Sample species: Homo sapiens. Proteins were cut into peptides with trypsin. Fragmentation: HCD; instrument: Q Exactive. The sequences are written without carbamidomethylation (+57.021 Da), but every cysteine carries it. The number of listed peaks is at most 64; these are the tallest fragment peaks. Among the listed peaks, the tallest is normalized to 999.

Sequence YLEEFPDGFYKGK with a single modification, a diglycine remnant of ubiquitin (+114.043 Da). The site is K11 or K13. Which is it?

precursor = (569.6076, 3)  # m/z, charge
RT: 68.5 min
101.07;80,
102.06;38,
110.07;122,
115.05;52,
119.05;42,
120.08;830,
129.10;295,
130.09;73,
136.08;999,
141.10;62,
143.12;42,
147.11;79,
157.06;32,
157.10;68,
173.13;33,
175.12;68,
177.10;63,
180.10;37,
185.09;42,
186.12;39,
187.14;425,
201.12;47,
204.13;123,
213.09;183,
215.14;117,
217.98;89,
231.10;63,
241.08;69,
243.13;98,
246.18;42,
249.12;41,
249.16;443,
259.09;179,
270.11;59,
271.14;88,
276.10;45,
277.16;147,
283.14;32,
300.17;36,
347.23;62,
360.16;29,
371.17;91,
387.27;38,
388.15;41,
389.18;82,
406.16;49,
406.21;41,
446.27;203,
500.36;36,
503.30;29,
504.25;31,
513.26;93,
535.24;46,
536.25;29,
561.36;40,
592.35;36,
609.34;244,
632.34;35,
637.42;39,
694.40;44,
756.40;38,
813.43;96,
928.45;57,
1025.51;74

The site that agrees with y1 at 147.11 and y2 at 204.13 is K11 and not K13. Result: site K11, YLEEFPDGFYK(gg)GK.

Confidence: 99%
Fragment matches:
* 147.11 = y1 +K
* 204.13 = y2 +G
* 446.27 = y3 +K(gg)
* 609.34 = y4 +Y
* 756.40 = y5 +F
* 813.43 = y6 +G
* 928.45 = y7 +D
* 1025.51 = y8 +P
* 513.26 = y8++
* 277.16 = b2 +YL
* 535.24 = b4 +EE
* 129.10 = y1-H2O
* 130.09 = y1-NH3
* 186.12 = y2-H2O
* 504.25 = y8-H2O++
* 249.16 = a2
* 185.09 = internal PD-CO
* 213.09 = internal PD
* 215.14 = internal LE-CO
* 231.10 = internal EE-CO
* 241.08 = internal EE-H2O
* 243.13 = internal LE
* 259.09 = internal EE
* 270.11 = internal PDG
* 300.17 = internal K(gg)G
* 360.16 = internal FPD
* 388.15 = internal EEF-H2O
* 406.16 = internal EEF
* 102.06 = imm(E)
* 120.08 = imm(F)
* 136.08 = imm(Y)